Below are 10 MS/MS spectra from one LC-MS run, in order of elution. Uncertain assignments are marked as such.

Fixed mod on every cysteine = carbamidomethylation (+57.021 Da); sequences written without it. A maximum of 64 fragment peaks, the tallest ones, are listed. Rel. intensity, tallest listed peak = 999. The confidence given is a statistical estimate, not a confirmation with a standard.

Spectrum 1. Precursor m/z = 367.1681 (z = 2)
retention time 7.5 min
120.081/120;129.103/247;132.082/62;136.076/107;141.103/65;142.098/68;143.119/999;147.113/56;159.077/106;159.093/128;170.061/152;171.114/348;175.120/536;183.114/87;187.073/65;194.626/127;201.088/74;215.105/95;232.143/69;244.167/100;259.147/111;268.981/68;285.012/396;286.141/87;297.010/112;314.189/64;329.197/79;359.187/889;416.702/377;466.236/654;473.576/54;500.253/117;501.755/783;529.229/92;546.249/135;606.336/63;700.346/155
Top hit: no reliable match

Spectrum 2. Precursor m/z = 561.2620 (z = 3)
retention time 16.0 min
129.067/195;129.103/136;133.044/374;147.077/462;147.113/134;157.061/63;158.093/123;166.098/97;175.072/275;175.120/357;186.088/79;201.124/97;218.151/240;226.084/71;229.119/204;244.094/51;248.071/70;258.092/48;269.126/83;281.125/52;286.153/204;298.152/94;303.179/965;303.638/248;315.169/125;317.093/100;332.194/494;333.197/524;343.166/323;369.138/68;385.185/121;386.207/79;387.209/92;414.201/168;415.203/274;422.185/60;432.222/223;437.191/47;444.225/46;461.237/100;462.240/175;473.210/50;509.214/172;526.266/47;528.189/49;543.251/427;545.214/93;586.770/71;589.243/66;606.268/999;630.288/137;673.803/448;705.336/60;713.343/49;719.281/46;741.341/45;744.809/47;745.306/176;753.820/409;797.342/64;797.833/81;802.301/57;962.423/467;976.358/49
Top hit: none found

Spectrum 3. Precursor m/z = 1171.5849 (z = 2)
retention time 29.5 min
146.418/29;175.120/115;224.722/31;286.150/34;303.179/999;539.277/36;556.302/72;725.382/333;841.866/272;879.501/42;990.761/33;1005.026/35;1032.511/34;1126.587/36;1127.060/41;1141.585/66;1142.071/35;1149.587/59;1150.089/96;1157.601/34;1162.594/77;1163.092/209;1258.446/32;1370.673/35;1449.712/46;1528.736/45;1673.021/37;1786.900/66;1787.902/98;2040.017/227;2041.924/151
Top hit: YVHRPLQTQCSASPVVTDQR [good]
Peak assignments: 175.120: y1; 286.150: y2-NH3; 303.179: y2; 539.277: b4-NH3; 556.302: b4; 1162.594: parent-H2O^2; 1163.092: parent-NH3^2; 1370.673: b11; 1528.736: b13; 1786.900: y16; 1787.902: y16 isotope; 2040.017: b18

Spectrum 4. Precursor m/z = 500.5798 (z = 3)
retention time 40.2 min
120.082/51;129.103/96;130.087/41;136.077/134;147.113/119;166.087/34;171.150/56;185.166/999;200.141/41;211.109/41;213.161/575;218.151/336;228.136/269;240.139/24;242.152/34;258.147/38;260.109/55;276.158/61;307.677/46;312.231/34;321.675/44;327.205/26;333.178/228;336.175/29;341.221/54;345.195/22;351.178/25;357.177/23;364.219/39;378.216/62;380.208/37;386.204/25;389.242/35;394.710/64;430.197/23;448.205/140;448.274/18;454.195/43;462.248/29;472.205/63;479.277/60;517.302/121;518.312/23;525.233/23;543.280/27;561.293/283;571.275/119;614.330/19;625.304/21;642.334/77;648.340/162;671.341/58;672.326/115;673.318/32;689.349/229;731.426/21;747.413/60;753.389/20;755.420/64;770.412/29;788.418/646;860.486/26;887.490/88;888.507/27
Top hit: unidentified
Part of the spectrum fits: KNHVYLVMGAIEK/3 at m/z 501.28, with 147.113: y1; 276.158: y2; 389.242: y3; 517.302: y5; 642.334: b5; 648.340: y6; 755.420: b6; 860.486: y8

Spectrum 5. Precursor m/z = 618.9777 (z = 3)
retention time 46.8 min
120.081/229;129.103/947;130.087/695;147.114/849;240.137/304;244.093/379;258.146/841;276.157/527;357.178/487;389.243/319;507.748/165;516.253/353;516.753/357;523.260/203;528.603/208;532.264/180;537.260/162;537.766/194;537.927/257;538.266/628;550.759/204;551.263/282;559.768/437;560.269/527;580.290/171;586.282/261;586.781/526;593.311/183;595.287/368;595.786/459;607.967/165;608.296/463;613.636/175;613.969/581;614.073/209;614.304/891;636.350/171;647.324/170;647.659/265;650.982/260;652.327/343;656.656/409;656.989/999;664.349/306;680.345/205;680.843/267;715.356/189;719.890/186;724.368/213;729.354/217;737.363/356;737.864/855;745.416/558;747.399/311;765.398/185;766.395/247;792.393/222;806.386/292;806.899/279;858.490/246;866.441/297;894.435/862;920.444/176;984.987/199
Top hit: no reliable match

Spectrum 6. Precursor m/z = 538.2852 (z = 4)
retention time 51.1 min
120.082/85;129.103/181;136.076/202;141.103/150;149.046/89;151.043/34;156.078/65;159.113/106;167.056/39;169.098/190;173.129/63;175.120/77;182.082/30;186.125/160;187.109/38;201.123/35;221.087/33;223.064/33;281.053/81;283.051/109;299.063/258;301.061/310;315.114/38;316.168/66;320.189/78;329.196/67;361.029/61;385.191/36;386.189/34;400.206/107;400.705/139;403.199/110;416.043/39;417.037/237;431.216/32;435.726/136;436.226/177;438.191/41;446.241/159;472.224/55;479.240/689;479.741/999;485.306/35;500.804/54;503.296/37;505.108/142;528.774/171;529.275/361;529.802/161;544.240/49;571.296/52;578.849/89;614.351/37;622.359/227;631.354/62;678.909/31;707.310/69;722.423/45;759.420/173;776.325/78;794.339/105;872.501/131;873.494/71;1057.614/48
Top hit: KNEDGYSLSVGKIQQSLQR [firm]
Peak assignments: 136.076: Y immonium; 175.120: y1; 500.804: y8^2; 503.296: y4; 544.240: b5; 578.849: y10^2; 622.359: y11^2; 631.354: y5; 678.909: y12^2; 707.310: b6; 722.423: y13^2; 759.420: y6; 776.325: b7-H2O; 794.339: b7; 872.501: y7; 1057.614: y9

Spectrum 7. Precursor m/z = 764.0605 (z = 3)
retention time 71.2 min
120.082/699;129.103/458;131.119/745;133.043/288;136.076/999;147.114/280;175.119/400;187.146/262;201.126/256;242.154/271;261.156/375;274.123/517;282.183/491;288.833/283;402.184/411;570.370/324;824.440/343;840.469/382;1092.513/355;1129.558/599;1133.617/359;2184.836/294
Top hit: LCQIEDGDIICFQKPLVNK [good]
Peak assignments: 120.082: F immonium; 129.103: y1-H2O; 133.043: C(cam) immonium; 147.114: y1; 261.156: y2; 274.123: b2; 402.184: b3; 570.370: y5; 1133.617: y9

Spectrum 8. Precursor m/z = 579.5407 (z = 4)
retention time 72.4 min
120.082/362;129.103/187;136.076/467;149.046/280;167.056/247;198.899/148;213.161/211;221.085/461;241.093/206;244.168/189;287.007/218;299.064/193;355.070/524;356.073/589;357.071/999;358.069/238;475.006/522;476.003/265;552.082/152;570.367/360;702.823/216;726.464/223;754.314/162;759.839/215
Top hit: RKDGVFM(ox)YFEDNAGVIVNPK [good]
Peak assignments: 120.082: F immonium; 129.103: y1-H2O; 136.076: Y immonium; 244.168: y2; 570.367: y5; 702.823: b11^2; 726.464: y7; 759.839: b12^2

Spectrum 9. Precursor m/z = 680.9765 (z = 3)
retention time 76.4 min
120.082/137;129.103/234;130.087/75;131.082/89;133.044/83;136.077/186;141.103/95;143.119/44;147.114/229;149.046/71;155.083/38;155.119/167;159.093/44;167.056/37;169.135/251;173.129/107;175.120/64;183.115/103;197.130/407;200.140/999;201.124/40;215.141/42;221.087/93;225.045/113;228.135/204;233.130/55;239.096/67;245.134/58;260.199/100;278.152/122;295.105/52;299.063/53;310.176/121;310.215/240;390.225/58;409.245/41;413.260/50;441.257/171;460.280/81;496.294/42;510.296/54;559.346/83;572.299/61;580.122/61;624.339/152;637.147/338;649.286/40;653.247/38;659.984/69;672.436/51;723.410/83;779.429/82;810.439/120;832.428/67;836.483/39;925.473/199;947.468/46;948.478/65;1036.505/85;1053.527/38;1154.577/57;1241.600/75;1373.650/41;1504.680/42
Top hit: no peptide assigned
Part of the spectrum fits: NIPVIMMSTQDSVNTVYK/3 at m/z 680.68, with 147.114: y1; 228.135: b2; 310.176: y2; 409.245: y3; 624.339: y5; 810.439: y7; 1053.527: y9; 1241.600: y11

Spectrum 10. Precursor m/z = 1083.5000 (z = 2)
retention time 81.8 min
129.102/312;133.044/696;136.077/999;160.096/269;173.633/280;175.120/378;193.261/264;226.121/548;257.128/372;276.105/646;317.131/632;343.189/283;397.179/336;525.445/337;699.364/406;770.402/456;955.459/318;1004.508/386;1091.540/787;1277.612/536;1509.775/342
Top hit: VWGVM(ox)GDQWSSFAGCPLPR [good]
Peak assignments: 133.044: C(cam) immonium; 175.120: y1; 699.364: y6; 770.402: y7; 1004.508: y9; 1091.540: y10; 1277.612: y11

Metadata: The biological source of the sample is Arabidopsis thaliana. The peptides come from proteins digested with trypsin. Mass spectrometer: Orbitrap Exploris 480. Fragmentation method: HCD.